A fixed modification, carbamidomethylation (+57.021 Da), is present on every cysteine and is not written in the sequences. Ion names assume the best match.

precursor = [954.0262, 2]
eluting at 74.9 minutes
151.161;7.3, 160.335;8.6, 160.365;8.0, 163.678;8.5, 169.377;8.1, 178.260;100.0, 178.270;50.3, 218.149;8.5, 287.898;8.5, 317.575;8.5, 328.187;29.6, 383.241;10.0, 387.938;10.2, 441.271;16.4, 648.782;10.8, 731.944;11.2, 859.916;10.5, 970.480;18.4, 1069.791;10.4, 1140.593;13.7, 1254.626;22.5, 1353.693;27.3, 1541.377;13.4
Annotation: 328.187 [b3+] | 441.271 [b4+] | 970.480 [y9+] | 1140.593 [y11+] | 1254.626 [y12+] | 1353.693 [y13+]
Best match: VLDLIVNGISINSAYTSK
Confidence: 0.90
Elemental formula: C85H143N21O28; Mass error: -1.7 ppm; Bond coverage: 6 of 17; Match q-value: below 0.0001; Precursor neutral mass: 1906.038 Da; Order taken from the database: V1-D3, G8-I9, S10-K18

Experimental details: Experimental condition: organism: Papio (baboon). The proteins had been digested by trypsin. Acquisition details: instrument Orbitrap Fusion Lumos, fragmentation HCD.